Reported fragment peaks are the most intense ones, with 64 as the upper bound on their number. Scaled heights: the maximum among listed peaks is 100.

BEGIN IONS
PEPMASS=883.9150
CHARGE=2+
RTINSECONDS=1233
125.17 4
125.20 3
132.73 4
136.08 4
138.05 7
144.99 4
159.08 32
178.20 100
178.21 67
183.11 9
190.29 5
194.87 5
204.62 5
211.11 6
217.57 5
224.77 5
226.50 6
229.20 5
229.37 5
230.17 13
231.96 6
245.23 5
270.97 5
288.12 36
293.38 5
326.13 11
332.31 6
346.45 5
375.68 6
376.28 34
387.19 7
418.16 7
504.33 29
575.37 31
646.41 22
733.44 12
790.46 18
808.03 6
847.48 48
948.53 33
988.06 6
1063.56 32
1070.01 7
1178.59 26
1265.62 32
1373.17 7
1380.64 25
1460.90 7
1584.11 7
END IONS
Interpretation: SAEVDSDDTGGSAAQK(tmt)
Confidence: almost certain, 99%
PTMs: a TMT 6/10/11-plex tag on K16; Molecular formula: C67[13C]4H116N19[15N]O32; Precursor error: -0.8 ppm; Intensity explained: 55%; Backbone bonds with an ion: 14 of 15; Source protein: Kinesin-1 heavy chain (Kif5b, Q61768)
What each peak is:
mz,ion
159.08,b2
230.17,whole tag
288.12,b3
376.28,y1
387.19,b4
504.33,y2
575.37,y3
646.41,y4
733.44,y5
790.46,y6
847.48,y7
948.53,y8
1063.56,y9
1178.59,y10
1265.62,y11
1380.64,y12

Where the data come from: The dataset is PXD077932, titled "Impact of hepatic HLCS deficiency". Sample from Mus musculus. Conditions of this sample: run type: fraction series; material: liver; genotype: Hlcs floxed; time: 24 h fasted; tmt mix: eGFP-injected control and iCre-injected Hlcs liver knockout; fraction: 11. Cleavage enzyme: trypsin. How were the spectra acquired? On Orbitrap Fusion Lumos, using HCD.